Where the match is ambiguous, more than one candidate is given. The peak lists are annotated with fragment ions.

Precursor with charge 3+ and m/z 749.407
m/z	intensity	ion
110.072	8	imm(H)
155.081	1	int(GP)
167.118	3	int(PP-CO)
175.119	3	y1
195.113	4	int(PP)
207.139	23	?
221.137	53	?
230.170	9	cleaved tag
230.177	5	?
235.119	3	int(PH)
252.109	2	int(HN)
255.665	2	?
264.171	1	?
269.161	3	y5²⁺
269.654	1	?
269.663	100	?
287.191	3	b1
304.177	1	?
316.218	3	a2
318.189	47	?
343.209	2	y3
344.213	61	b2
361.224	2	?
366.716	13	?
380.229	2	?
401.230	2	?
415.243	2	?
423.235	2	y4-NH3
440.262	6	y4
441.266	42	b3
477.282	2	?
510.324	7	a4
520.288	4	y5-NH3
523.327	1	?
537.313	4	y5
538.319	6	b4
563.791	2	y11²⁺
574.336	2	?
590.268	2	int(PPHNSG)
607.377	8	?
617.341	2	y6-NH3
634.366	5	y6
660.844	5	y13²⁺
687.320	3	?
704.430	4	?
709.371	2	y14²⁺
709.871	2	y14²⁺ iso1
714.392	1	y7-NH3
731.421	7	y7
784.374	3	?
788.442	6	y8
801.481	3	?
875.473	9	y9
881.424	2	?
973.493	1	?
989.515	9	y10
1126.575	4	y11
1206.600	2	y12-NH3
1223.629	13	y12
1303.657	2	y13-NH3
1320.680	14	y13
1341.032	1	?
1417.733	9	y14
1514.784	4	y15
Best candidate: [TMT6plex]-GGPPPPPPPPHNSGPPPPPAR
Est. probability: 0.99
PTMs: a TMT 6/10/11-plex tag on the N-terminus | Elemental formula: C101[13C]4H157N28[15N]O26 | Backbone bonds with an ion: 18 of 20 | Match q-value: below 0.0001 | Measured neutral mass: 2245.199 Da | Order not shown by the fragments: P19-A20

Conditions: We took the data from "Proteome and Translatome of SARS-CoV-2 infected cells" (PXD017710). The sample was obtained from Homo sapiens. Sample conditions: run type: fraction series; material: cells; fraction: 7. Proteolysis: trypsin. Instrument = Q Exactive HF; fragmentation = HCD.